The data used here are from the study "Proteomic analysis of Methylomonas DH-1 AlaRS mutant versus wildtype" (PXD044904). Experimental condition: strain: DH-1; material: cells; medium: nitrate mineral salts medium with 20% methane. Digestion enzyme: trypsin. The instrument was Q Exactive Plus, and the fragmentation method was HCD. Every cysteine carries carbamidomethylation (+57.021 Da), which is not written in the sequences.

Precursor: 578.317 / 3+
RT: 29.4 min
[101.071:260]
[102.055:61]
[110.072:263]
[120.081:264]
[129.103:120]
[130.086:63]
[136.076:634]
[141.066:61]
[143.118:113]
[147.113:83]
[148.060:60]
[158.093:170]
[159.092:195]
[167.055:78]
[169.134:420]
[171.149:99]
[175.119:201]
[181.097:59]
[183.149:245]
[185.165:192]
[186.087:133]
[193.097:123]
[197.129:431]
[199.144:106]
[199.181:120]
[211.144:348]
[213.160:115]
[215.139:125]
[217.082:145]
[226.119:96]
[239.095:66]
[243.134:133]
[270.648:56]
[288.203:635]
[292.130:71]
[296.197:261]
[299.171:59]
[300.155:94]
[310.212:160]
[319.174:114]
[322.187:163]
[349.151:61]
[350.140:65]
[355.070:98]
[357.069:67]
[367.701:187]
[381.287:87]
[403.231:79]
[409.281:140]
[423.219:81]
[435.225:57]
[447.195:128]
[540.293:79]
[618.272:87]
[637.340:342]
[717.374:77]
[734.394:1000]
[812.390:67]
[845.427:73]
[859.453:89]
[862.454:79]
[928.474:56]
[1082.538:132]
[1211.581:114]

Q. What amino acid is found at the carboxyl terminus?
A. R, arginine.

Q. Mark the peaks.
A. Q immonium = 101.071 | E immonium = 102.055 | H immonium = 110.072 | Y immonium = 136.076 | y1-17 = 158.093 | int PV-28 = 169.134 | int VV-28 = 171.149 | y1 = 175.119 | a2 = 183.149 | int VI-28 = 185.165 | int PV = 197.129 | int VV = 199.144 | b2 = 211.144 | int VI = 213.160 | int IE-28 = 215.139 | int QP = 226.119 | int IE = 243.134 | y4^2 = 270.648 | y2 = 288.203 | int YQ = 292.130 | int PVV = 296.197 | int IEG = 300.155 | b3 = 310.212 | y5^2 = 319.174 | int GYQ = 349.151 | y6^2 = 367.701 | a4 = 381.287 | y3 = 403.231 | b4 = 409.281 | y7-17^2 = 423.219 | y4 = 540.293 | y5 = 637.340 | y6-17 = 717.374 | y6 = 734.394 | y7-17 = 845.427 | y7 = 862.454 | y9 = 1082.538 | y10 = 1211.581

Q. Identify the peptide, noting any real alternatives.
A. {"LPVVIEGYQPPHDLR": "secure, 99%"}

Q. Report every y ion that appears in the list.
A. y1, y2, y3, y4, y5, y6, y7, y9 and y10.